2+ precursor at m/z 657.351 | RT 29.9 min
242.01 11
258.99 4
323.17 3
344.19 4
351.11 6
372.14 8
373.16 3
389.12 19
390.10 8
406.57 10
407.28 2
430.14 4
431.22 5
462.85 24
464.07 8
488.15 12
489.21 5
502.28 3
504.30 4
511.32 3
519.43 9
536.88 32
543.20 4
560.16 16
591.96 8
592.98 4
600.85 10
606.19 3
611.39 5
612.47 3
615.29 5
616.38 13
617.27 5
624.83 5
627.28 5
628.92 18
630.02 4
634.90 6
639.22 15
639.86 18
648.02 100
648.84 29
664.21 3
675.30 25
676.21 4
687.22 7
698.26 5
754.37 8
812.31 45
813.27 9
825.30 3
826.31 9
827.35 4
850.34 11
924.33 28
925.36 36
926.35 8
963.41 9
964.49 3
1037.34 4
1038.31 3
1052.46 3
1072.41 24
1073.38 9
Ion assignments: 390.10 is y_3, 489.21 is y_4, 560.16 is y_5, 675.30 is y_6, 812.31 is y_7, 406.57 is y_7²⁺, 925.36 is y_8, 1072.41 is y_9, 536.88 is y_9²⁺, 600.85 is y_10²⁺, 242.01 is b_2, 389.12 is b_3, 502.28 is b_4, 639.22 is b_5, 754.37 is b_6, 825.30 is b_7, 924.33 is b_8, 1052.46 is b_9, 543.20 is y_5-NH3, 372.14 is b_3-NH3 or y_3-H2O, 648.02 is prec-H2O²⁺, 676.21 is y_6 13C, 813.27 is y_7 13C, 926.35 is y_8 13C, 1073.38 is y_9 13C
Peptide: LQFLHDAVQSR
Assignment confidence: 0.99
Other contenders: none in contention
Elemental formula: C58H92N18O17 | Share of listed intensity explained: 61% | Backbone bonds with an ion: 9 of 10 | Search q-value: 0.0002 | Measured neutral mass: 1312.687 Da

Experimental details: Conditions of this sample: run type: standard; material: synthetic tryptic peptide pool. Fragment spectra were generated by CID and measured on Orbitrap Fusion ETD. MS2 resolution: low (0.5 m/z tolerance). The peptides are synthetic standards.